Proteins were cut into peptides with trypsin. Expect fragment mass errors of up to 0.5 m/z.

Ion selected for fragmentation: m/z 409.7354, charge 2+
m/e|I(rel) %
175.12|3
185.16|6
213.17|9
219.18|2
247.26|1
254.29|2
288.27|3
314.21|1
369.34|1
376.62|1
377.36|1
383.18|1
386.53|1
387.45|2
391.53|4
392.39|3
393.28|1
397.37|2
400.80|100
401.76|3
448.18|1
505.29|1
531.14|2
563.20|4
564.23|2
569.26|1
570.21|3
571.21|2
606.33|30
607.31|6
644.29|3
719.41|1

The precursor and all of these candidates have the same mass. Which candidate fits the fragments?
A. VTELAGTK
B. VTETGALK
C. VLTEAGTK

Final answer: C, VLTEAGTK. Series b and y, matched ions: 3 for A, 1 for B and 7 for C.

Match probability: 0.98
Fragment matches: 606.33 is y6, 213.17 is b2, 288.27 is y3-NH3, 185.16 is a2, 644.29 is a7, 400.80 is precursor-H2O++, 607.31 is y6 isotope